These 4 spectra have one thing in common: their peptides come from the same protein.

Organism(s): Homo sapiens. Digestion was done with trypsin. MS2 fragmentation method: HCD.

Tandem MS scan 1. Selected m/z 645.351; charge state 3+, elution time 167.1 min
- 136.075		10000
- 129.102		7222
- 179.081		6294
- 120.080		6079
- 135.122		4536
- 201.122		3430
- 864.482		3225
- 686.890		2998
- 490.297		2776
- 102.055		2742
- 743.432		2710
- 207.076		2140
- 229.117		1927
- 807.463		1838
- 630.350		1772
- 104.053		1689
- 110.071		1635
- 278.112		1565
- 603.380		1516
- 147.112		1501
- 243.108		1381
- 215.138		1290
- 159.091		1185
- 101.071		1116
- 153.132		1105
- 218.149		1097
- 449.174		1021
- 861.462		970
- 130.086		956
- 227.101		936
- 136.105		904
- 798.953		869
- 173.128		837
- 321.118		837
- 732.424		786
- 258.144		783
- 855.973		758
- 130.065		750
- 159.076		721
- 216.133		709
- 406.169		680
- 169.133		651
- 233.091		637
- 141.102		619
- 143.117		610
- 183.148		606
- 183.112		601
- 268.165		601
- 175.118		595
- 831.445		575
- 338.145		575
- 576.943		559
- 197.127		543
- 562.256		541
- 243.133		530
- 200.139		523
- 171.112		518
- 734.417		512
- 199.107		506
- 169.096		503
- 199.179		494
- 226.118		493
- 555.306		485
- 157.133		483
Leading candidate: (carb)-YNQLLRIEEELGSKAK
Reliability: 99%
Labelled peaks:
ion	m/z
imm. Q	101.071
imm. E	102.055
y1-H2O	129.102
y1-NH3	130.086
imm. Y	136.075
int LG-CO	143.117
y1	147.112
int LG	171.112
a1	179.081
y2-H2O	200.139
y2-NH3	201.122
b1	207.076
int IE-CO	215.138
int SK	216.133
y2	218.149
int NQ	243.108
int IE	243.133
int LGS	258.144
b2	321.118
b3	449.174
y5	490.297
b4	562.256
y6	603.380
y11(2+)	630.350
y12(2+)	686.890
y7	732.424
y13(2+)	743.432
y14-NH3(2+)	798.953
y14(2+)	807.463
b6	831.445
y15-NH3(2+)	855.973
y8	861.462
y15(2+)	864.482

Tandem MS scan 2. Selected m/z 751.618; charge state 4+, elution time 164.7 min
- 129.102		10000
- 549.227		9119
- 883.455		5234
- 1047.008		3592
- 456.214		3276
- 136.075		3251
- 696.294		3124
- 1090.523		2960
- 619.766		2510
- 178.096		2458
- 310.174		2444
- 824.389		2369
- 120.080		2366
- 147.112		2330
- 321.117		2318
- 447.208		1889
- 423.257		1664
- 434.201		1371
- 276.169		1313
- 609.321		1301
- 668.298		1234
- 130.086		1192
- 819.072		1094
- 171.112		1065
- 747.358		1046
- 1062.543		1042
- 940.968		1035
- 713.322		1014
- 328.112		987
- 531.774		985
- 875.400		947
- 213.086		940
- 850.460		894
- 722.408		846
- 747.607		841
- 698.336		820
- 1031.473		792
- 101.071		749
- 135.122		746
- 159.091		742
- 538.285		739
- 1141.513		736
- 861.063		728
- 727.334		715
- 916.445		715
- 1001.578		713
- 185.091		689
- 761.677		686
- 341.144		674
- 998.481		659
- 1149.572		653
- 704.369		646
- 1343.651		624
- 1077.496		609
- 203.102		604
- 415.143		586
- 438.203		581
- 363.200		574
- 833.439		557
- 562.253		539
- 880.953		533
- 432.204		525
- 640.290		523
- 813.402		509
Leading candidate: (ac)-YDLDFKSPDDPSRYISPDQLADLYK
Reliability: 90%
Labelled peaks:
ion	m/z
imm. Q	101.071
imm. F	120.080
y1-H2O	129.102
y1-NH3	130.086
imm. Y	136.075
y1	147.112
int SP	185.091
int PD	213.086
int FK	276.169
y2	310.174
int PDD	328.112
int PDQ	341.144
int FKS	363.200
int SPDD	415.143
y3	423.257
b7-H2O(2+)	447.208
b7(2+)	456.214
y9(2+)	531.774
y4	538.285
b9(2+)	562.253
y5	609.321
b10(2+)	619.766
int PDQLAD	640.290
int PDDPSR	668.298
b5	696.294
y18(3+)	698.336
int PSRYIS	704.369
y6	722.408
p-NH3(4+)	747.358
p-NH3(4+) M+1	747.607
y21(3+)	819.072
b6	824.389
y7-NH3	833.439
y7	850.460
b22(3+)	861.063
y15(2+)	883.455
y16(2+)	940.968
y17(2+)	998.481
y18(2+)	1047.008
y9	1062.543
y19(2+)	1090.523
b19(2+)	1141.513
y10	1149.572

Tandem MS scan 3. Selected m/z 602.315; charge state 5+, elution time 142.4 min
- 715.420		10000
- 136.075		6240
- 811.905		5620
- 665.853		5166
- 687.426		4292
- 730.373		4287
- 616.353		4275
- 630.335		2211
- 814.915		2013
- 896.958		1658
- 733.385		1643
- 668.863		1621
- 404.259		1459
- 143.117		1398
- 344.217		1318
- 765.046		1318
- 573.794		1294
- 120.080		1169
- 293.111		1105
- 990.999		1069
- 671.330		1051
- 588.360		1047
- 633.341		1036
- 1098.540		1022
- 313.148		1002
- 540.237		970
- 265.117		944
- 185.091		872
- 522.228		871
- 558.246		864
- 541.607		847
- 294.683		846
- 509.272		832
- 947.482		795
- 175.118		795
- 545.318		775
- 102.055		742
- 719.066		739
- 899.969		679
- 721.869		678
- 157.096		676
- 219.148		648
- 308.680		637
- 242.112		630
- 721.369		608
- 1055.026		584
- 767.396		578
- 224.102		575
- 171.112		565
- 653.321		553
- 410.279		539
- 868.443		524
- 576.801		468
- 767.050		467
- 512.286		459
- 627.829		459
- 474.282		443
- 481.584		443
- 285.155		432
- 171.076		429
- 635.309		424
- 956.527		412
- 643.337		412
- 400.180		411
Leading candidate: GLFRAAVPSGASTGIYEALELRDNDKTR
Reliability: 99%
Labelled peaks:
ion	m/z
imm. E	102.055
imm. F	120.080
imm. Y	136.075
a2	143.117
int PS-CO	157.096
b2	171.112
y1	175.118
int PS	185.091
int PSG-H2O	224.102
int PSG	242.112
int YE-CO	265.117
int YE	293.111
b6(2+)	308.680
int PSGA	313.148
int PSGAS	400.180
y3	404.259
b4	474.282
y8(2+)	509.272
y13(3+)	541.607
b5	545.318
y9(2+)	573.794
a6	588.360
b6	616.353
b14-H2O(2+)	627.829
y10(2+)	630.335
y11(2+)	665.853
a7	687.426
b7	715.420
y12-H2O(2+)	721.369
y12-H2O(2+) M+1	721.869
y12(2+)	730.373
y21(3+)	765.046
y13(2+)	811.905
y14(2+)	868.443
y15(2+)	896.958
y16(2+)	947.482
b10	956.527
y17(2+)	990.999
y19(2+)	1055.026
y20(2+)	1098.540

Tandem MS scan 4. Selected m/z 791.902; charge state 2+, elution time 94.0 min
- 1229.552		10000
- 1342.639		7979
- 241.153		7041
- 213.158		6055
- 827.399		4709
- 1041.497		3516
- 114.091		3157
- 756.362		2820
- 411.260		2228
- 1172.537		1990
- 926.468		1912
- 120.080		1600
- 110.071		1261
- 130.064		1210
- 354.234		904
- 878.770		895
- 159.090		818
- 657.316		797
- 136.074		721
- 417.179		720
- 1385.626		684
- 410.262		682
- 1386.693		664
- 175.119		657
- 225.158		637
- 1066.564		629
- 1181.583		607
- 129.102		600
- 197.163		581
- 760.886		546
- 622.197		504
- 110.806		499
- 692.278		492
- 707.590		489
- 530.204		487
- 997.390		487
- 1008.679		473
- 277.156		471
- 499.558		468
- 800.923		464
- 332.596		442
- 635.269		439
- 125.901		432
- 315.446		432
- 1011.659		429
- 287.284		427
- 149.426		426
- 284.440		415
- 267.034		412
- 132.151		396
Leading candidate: (ac)-VVIGMDVAASEFFR
Reliability: 99%
Labelled peaks:
ion	m/z
a1	114.091
imm. F	120.080
y1	175.119
a2	213.158
b2	241.153
b3	354.234
b4	411.260
int IGMD	417.179
b6	657.316
y6	756.362
y7	827.399
y8	926.468
y9	1041.497
y10	1172.537
y11	1229.552
y12	1342.639

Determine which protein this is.
Alpha-enolase (ENO1, P06733).

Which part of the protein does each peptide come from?
GLFRAAVPSGASTGIYEALELRDNDKTR (29-56), VVIGMDVAASEFFR (240-253), YDLDFKSPDDPSRYISPDQLADLYK (257-281), YNQLLRIEEELGSKAK (407-422).

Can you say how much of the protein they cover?
Of 434 residues, they cover 83 (19%).